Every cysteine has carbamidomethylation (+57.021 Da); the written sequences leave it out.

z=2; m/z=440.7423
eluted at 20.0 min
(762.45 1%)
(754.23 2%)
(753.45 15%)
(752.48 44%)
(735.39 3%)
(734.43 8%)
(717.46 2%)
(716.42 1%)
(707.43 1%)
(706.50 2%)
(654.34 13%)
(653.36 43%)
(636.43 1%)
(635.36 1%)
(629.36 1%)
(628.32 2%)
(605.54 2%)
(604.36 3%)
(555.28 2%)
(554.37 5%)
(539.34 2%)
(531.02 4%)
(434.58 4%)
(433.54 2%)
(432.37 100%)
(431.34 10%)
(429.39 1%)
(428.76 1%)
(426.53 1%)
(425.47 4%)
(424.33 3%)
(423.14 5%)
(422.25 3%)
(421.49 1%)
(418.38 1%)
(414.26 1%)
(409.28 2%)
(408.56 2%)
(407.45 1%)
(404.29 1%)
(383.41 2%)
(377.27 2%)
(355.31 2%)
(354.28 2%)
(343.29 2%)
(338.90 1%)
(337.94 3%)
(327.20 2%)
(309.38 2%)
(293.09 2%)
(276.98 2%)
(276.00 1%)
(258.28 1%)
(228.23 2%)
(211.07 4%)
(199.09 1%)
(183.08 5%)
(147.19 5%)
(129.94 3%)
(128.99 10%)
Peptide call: KVVDYEK, 98%
Mods: none; Mass error: -0.2 ppm; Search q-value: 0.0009; From protein: Ribonucleoside-diphosphate reductase alpha chain (HNR31_000196, A0A7W0BYU6); Organism: Thermaerobacillus caldiproteolyticus
Fragment matches: y1 at 147.19, y4 at 554.37, y5 at 653.36, y6 at 752.48, b2 at 228.23, b6 at 734.43, y3-NH3 at 422.25, b2-NH3 at 211.07, b6-NH3 at 717.46, precursor-H2O²⁺ at 431.34, y4 13C at 555.28, y5 13C at 654.34, y6 13C at 753.45

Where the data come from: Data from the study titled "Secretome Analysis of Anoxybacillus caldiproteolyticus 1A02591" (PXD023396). Sample source (organism): Thermaerobacillus caldiproteolyticus. Secreted proteases of a thermophilic deep-sea hydrothermal vent bacterium were surveyed to understand its role in organic nitrogen degradation. The strain was grown in casein medium and the culture supernatant proteome was analysed in a single run. Recorded for this sample: strain: 1A02591; material: culture supernatant (secretome); medium: casein medium (0.3% casein, 0.2% yeast extract, artificial seawater, pH 7.5); time: 12 h growth at 55°C; extract: TCA/acetone precipitated proteins, trypsin digest; genome: JAEILW000000000. The sample was digested using trypsin. Acquisition details: instrument LTQ Orbitrap Elite, fragmentation CID. Fragments were measured at unit resolution, so match them within 0.5 m/z.